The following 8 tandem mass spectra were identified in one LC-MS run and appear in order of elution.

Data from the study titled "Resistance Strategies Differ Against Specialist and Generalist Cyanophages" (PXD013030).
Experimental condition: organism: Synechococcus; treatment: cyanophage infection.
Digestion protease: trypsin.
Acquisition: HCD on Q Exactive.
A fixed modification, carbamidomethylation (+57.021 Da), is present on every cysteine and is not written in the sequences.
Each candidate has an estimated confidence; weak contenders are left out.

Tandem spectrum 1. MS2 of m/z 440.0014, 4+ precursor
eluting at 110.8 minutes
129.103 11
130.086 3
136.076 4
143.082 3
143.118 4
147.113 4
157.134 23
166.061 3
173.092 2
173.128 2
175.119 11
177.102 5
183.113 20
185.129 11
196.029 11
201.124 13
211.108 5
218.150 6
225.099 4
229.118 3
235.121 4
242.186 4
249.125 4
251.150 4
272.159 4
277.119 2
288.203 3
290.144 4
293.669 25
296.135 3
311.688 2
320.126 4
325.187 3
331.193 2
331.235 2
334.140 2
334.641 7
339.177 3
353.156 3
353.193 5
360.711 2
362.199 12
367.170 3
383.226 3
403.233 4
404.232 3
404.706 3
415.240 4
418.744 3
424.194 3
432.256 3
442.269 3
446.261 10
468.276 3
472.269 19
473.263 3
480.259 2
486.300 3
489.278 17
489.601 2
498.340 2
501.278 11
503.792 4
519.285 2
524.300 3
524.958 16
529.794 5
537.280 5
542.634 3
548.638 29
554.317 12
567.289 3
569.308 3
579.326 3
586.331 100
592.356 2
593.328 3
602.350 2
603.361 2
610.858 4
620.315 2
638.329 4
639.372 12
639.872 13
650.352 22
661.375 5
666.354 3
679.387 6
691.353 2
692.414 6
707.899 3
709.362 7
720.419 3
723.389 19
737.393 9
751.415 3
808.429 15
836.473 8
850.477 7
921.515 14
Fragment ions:
| m/z | ion |
|---|---|
| 175.12 | y1 +R |
| 288.20 | y2 +L |
| 432.26 | y4 +GS |
| 489.28 | y5 +G |
| 586.33 | y6 +P |
| 293.67 | y6²⁺ |
| 723.39 | y7 +H |
| 362.20 | y7²⁺ |
| 836.47 | y8 +I |
| 418.74 | y8²⁺ |
| 468.28 | y9²⁺ +V |
| 503.79 | y10²⁺ +A |
| 554.32 | y11²⁺ +T |
| 610.86 | y12²⁺ +I |
| 639.37 | y13²⁺ +G |
| 707.90 | y14²⁺ +H |
| 472.27 | y14³⁺ |
| 501.28 | y15³⁺ +S |
| 524.96 | y16³⁺ +A |
| 548.64 | y17³⁺ +A |
| 185.13 | b2 +LA |
| 480.26 | b5 +ASH |
| 537.28 | b6 +G |
| 751.42 | b8 +IT |
| 921.52 | b10 +AV |
| 569.31 | y6-NH3 |
| 353.19 | y7-H2O²⁺ |
| 602.35 | y12-NH3²⁺ |
| 325.19 | b4-H2O |
| 157.13 | a2 |
| 143.08 | int(AA) |
| 173.09 | int(TA) |
| 173.13 | int(SL-CO) |
| 183.11 | int(SL-H2O) |
| 201.12 | int(SL) |
| 225.10 | int(SH) |
| 235.12 | int(HP) |
| 251.15 | int(IH) |
| 272.16 | int(GIT) |
| 296.14 | int(ASH) |
| 353.16 | int(ASHG) |
| 367.17 | int(AASH) |
| 639.87 | y13²⁺ iso1 |
Candidates, best first:
1. LAASHGITAVIHPGGSLR | 99%

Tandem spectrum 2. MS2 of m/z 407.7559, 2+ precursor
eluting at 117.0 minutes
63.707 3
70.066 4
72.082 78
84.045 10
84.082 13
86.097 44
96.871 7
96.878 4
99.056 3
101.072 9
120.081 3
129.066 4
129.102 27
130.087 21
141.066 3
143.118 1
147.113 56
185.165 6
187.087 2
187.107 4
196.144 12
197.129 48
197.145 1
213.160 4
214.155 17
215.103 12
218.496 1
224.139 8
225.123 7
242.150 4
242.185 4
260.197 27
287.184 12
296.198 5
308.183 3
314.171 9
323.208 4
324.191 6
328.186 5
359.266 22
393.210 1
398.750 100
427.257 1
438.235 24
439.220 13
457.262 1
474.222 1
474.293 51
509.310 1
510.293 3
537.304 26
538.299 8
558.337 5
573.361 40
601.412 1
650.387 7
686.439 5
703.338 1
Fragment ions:
| m/z | ion |
|---|---|
| 147.11 | y1 +K |
| 260.20 | y2 +L |
| 359.27 | y3 +V |
| 474.29 | y4 +D |
| 573.36 | y5 +V |
| 287.18 | y5²⁺ |
| 686.44 | y6 +L |
| 242.15 | b2 +QL |
| 129.10 | y1-H2O |
| 130.09 | y1-NH3 |
| 242.19 | y2-H2O |
| 457.26 | y4-NH3 |
| 224.14 | b2-H2O |
| 225.12 | b2-NH3 |
| 323.21 | b3-H2O |
| 324.19 | b3-NH3 |
| 438.24 | b4-H2O |
| 439.22 | b4-NH3 |
| 537.30 | b5-H2O |
| 650.39 | b6-H2O |
| 101.07 | a1 |
| 214.16 | a2 |
| 398.75 | prec-H2O²⁺ |
| 185.17 | int(LV-CO) |
| 187.11 | int(VD-CO) |
| 213.16 | int(LV) |
| 215.10 | int(VD) |
| 314.17 | int(VDV) |
| 328.19 | int(LVD) |
| 427.26 | int(LVDV) |
| 72.08 | imm V |
| 84.05 | imm Q-NH3 |
| 84.08 | imm K-NH3 |
| 86.10 | imm L/I |
Candidates, best first:
1. QLVDVLK | 99%

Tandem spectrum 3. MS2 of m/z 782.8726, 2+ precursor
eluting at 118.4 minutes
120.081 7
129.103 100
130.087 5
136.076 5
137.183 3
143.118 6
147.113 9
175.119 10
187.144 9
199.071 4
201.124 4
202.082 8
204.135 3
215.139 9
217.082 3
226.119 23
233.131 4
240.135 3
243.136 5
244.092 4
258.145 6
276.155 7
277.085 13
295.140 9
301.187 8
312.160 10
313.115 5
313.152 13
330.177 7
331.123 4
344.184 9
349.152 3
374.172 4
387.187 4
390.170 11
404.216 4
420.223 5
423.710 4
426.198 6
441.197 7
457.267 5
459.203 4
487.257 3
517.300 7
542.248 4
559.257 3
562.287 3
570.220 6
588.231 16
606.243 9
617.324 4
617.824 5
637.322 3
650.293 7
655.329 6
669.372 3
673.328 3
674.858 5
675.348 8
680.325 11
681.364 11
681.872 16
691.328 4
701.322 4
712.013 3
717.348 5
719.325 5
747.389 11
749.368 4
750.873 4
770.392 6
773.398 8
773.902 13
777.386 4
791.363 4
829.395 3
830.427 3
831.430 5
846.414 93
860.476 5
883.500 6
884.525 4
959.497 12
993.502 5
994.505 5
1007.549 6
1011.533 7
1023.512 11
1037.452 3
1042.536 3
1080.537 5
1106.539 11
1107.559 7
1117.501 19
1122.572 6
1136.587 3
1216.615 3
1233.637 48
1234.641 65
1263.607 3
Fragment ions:
| m/z | ion |
|---|---|
| 175.12 | y1 +R |
| 650.29 | y5 |
| 749.37 | y6 +V |
| 846.41 | y7 +P |
| 423.71 | y7²⁺ |
| 959.50 | y8 +I |
| 1106.54 | y9 +M(+15.99) |
| 217.08 | b2 +ES |
| 606.24 | b5 +LEM(+15.99) |
| 719.33 | b6 +I |
| 829.40 | y7-NH3 |
| 1042.54 | y9-CH4SO |
| 199.07 | b2-H2O |
| 441.20 | b4-H2O |
| 542.25 | b5-CH4SO |
| 588.23 | b5-H2O |
| 655.33 | b6-CH4SO |
| 701.32 | b6-H2O |
| 691.33 | a6 |
| 750.87 | prec-CH4SO²⁺ |
| 390.17 | int(LEM(+15.99)) |
Candidates, best first:
1. ESLEM(+15.99)IPVQM(+15.99)AER | 99%
Likely co-fragmented peptide: SNKPEFITEIQEK, charge 2, m/z 781.91; its peaks: y1 147.11, b2 202.08, y2 276.16, b3 330.18, y3 404.22, y4 517.30, y6 747.39, y7 860.48, y9 1136.59, y10 1233.64

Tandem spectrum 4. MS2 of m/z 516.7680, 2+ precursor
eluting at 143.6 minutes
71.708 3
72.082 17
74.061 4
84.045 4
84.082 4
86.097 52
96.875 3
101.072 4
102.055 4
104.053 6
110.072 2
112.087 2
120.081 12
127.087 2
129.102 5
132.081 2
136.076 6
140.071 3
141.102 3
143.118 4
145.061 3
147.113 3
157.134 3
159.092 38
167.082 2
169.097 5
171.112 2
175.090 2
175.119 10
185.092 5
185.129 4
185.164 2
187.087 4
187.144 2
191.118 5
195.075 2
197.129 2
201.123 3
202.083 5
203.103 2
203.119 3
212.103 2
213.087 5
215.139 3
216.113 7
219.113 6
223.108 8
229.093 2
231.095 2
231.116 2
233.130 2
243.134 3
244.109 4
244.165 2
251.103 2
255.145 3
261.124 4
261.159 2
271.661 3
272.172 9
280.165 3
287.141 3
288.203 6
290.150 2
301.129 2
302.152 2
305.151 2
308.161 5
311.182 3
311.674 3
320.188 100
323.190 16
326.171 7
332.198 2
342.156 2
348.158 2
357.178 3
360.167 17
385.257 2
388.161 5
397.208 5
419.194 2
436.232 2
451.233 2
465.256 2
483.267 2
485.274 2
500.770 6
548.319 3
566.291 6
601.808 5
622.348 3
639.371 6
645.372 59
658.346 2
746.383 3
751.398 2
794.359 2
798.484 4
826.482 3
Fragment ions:
| m/z | ion |
|---|---|
| 175.12 | y1 +R |
| 272.17 | y2 +P |
| 385.26 | y3 +I |
| 548.32 | y4 +Y |
| 645.37 | y5 +P |
| 323.19 | y5²⁺ |
| 145.06 | b2 +SG |
| 202.08 | b3 +G |
| 388.16 | b4 +W |
| 255.15 | y2-NH3 |
| 436.23 | y7-NH3²⁺ |
| 360.17 | a4 |
| 301.13 | int(GGW) |
| 86.10 | imm L/I |
| 112.09 | imm R-NH3 |
| 136.08 | imm Y |
| 159.09 | imm W |
Candidates, best first:
1. SGGWPYIPR | 99%

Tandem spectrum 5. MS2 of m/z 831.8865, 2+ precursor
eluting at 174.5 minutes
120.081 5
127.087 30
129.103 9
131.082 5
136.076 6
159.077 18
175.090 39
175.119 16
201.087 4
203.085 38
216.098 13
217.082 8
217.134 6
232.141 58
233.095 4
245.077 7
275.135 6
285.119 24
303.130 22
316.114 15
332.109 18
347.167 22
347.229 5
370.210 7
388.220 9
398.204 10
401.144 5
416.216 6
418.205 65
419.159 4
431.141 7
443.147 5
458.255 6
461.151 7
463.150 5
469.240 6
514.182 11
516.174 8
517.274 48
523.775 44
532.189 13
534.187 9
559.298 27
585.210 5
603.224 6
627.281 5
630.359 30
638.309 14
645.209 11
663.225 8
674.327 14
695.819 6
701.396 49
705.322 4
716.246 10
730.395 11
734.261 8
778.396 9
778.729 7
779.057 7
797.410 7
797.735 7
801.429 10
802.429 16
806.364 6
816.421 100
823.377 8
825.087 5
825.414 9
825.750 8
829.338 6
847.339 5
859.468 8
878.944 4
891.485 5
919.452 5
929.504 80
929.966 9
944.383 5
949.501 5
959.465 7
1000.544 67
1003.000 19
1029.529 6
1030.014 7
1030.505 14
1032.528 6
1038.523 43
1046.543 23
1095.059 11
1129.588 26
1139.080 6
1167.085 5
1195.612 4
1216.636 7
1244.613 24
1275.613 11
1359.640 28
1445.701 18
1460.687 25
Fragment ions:
| m/z | ion |
|---|---|
| 175.12 | y1 +R |
| 232.14 | y2 +G |
| 347.17 | y3 +D |
| 418.21 | y4 +A |
| 517.27 | y5 +V |
| 630.36 | y6 +L |
| 701.40 | y7 +A |
| 816.42 | y8 +D |
| 929.50 | y9 +L |
| 1000.54 | y10 +A |
| 1129.59 | y11 +E |
| 1244.61 | y12 +D |
| 1359.64 | y13 +D |
| 1460.69 | y14 +T |
| 203.09 | b2 +AM |
| 419.16 | b4 +TD |
| 534.19 | b5 +D |
| 663.23 | b6 +E |
| 734.26 | b7 +A |
| 516.17 | b5-H2O |
| 829.34 | b8-H2O |
| 175.09 | a2 |
| 823.38 | prec-NH3²⁺ |
| 201.09 | int(EA) |
| 217.08 | int(TD) |
| 233.10 | int(MT) |
| 245.08 | int(DE) |
| 316.11 | int(DEA) |
| 332.11 | int(TDD) |
| 431.14 | int(DDEA) |
| 461.15 | int(TDDE) |
| 463.15 | int(MTDD) |
Candidates, best first:
1. AMTDDEALDALVADGR | 99%

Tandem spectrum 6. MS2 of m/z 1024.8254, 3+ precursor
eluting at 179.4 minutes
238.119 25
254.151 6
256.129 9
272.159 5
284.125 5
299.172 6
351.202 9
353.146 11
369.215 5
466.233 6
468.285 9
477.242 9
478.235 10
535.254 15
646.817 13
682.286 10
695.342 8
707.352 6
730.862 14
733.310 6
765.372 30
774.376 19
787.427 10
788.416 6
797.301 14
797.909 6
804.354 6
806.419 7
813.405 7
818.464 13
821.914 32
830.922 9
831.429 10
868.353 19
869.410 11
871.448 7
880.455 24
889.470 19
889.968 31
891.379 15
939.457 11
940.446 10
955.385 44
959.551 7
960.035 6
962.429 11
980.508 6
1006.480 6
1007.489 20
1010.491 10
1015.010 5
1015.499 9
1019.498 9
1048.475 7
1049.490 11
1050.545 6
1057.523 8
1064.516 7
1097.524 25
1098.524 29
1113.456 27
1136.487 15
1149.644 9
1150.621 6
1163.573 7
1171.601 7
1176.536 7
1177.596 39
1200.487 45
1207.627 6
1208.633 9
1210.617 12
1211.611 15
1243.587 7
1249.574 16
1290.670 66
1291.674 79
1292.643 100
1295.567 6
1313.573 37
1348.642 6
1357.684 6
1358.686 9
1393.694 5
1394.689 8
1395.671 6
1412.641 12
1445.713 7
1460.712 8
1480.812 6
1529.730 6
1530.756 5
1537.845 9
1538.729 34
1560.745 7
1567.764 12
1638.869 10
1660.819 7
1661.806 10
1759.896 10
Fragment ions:
| m/z | ion |
|---|---|
| 478.24 | y4 |
| 535.25 | y5 +G |
| 682.29 | y6 +M(+15.99) |
| 868.35 | y8 +AD |
| 955.39 | y9 +S |
| 1113.46 | y11 +SA |
| 1200.49 | y12 +S |
| 1313.57 | y13 +I |
| 1412.64 | y14 +V |
| 1007.49 | b10 |
| 1064.52 | b11 +G |
| 1177.60 | b12 +L |
| 646.82 | b13²⁺ +D |
| 695.34 | b14²⁺ +P |
| 1460.71 | b15 +A |
| 730.86 | b15²⁺ |
| 774.38 | b16²⁺ +S |
| 1660.82 | b17 +L |
| 830.92 | b17²⁺ |
| 1759.90 | b18 +V |
| 880.46 | b18²⁺ |
| 980.51 | b20²⁺ +IS |
| 804.35 | y8-CH4SO |
| 962.43 | y10-CH4SO |
| 1136.49 | y12-CH4SO |
| 1249.57 | y13-CH4SO |
| 1295.57 | y13-H2O |
| 1348.64 | y14-CH4SO |
| 1529.73 | b16-H2O |
| 765.37 | b16-H2O²⁺ |
| 821.91 | b17-H2O²⁺ |
| 871.45 | b18-H2O²⁺ |
| 1050.55 | b22-H2O²⁺ |
| 238.12 | int(PAS-H2O) |
| 254.15 | int(ASL-H2O) |
| 256.13 | int(PAS) |
| 272.16 | int(ASL) |
| 284.13 | int(DPA) |
| 369.22 | int(PASL) |
| 468.29 | int(PASLV) |
| 831.43 | b17²⁺ iso1 |
Candidates, best first:
1. SAVANAEHNLGLDPASLVISSASADM(+15.99)GPSM(+15.99)K | 99%

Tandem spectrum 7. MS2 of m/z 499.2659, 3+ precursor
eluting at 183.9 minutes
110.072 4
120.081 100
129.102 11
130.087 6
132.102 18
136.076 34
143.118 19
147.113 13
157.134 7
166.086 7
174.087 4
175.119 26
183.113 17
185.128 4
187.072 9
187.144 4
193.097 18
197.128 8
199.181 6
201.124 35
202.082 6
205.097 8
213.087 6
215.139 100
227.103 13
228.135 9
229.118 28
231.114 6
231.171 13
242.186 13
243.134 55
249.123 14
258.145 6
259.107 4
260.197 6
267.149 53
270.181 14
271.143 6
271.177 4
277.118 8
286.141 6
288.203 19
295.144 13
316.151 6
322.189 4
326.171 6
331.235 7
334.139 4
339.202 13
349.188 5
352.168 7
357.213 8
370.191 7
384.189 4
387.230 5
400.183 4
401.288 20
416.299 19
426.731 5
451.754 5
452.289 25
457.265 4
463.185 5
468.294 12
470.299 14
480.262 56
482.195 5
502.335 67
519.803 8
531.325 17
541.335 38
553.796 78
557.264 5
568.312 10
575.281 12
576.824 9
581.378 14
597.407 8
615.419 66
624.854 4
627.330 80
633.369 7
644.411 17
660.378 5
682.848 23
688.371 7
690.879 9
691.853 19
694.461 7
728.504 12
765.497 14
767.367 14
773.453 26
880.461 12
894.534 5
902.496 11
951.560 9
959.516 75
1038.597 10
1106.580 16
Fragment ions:
| m/z | ion |
|---|---|
| 175.12 | y1 +R |
| 288.20 | y2 +L |
| 416.30 | y3 +K |
| 531.33 | y4 +D |
| 644.41 | y5 +L |
| 773.45 | y6 +E |
| 387.23 | y6²⁺ |
| 902.50 | y7 +E |
| 451.75 | y7²⁺ |
| 959.52 | y8 +G |
| 480.26 | y8²⁺ |
| 1106.58 | y9 +F |
| 553.80 | y9²⁺ |
| 627.33 | y10²⁺ +F |
| 691.85 | y11²⁺ +E |
| 243.13 | b2 +LE |
| 271.18 | y2-NH3 |
| 682.85 | y11-H2O²⁺ |
| 215.14 | a2 |
| 187.07 | int(GE) |
| 205.10 | int(FG) |
| 242.19 | int(KL) |
| 249.12 | int(EF-CO) |
| 259.11 | int(EF-H2O) |
| 267.15 | int(FF-CO) |
| 277.12 | int(EF) |
| 295.14 | int(FF) |
| 334.14 | int(FGE) |
| 352.17 | int(FFG) |
| 357.21 | int(LDK) |
| 463.19 | int(FGEE) |
| 470.30 | int(LDKL) |
| 120.08 | imm F |
Candidates, best first:
1. LEFFGEELDKLR | 99%
Likely co-fragmented peptide: LDLNSGEALLHALK, charge 3, m/z 498.62; its peaks: y1 147.11, b2 229.12, y2 260.20, y3 331.24, y4 468.29, y5 581.38, y6 694.46, y7 765.50, y9 951.56, y10 1038.60

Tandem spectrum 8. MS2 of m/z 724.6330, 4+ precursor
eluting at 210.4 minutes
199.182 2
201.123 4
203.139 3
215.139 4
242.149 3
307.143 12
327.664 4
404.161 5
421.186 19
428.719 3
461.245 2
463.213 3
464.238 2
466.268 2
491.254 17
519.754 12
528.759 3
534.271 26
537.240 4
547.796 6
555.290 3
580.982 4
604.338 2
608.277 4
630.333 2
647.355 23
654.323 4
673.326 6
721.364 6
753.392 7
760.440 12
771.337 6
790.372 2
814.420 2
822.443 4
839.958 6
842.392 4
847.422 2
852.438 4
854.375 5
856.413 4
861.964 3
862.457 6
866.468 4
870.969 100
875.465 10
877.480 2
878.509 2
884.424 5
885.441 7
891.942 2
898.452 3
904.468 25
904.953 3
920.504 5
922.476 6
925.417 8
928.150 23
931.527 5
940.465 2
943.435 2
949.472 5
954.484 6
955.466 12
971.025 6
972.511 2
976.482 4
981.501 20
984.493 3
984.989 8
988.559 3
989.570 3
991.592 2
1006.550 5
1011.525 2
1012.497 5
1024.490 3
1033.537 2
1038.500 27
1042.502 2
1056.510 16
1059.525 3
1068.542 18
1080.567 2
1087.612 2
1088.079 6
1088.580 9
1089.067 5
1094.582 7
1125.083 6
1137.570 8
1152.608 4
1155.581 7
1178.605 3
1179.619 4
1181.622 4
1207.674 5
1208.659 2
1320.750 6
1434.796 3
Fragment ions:
| m/z | ion |
|---|---|
| 307.14 | y2 +CK |
| 421.19 | y3 +N |
| 534.27 | y4 +L |
| 647.36 | y5 +L |
| 760.44 | y6 +I |
| 875.47 | y7 +D |
| 988.56 | y8 +L |
| 1087.61 | y9 +V |
| 822.44 | y14²⁺ |
| 870.97 | y15²⁺ +P |
| 580.98 | y15³⁺ |
| 920.50 | y16²⁺ +V |
| 971.03 | y17²⁺ +T |
| 1006.55 | y18²⁺ +A |
| 1088.08 | y19²⁺ +Y |
| 1152.61 | y20²⁺ +E |
| 814.42 | y21³⁺ +H |
| 852.44 | y22³⁺ +N |
| 904.47 | y24³⁺ +GV |
| 928.15 | y25³⁺ +A |
| 242.15 | b3 +IAG |
| 721.36 | b7 |
| 884.42 | b8 +Y |
| 955.47 | b9 +A |
| 1056.51 | b10 +T |
| 528.76 | b10²⁺ |
| 1155.58 | b11 +V |
| 904.95 | b17²⁺ |
| 954.48 | b18²⁺ +V |
| 1068.54 | b20²⁺ +LD |
| 1125.08 | b21²⁺ +I |
| 1181.62 | b22²⁺ +L |
| 404.16 | y3-NH3 |
| 630.33 | y5-NH3 |
| 861.96 | y15-H2O²⁺ |
| 862.46 | y15-NH3²⁺ |
| 1038.50 | b10-H2O |
| 519.75 | b10-H2O²⁺ |
| 1137.57 | b11-H2O |
| 1059.53 | b20-H2O²⁺ |
| 201.12 | int(TV) |
| 654.32 | int(PGVRED) |
| 989.57 | y8 iso1 |
| 1088.58 | y19²⁺ iso1 |
Candidates, best first:
1. IAGVNHEYATVPGVREDVLDILLNCK | 99%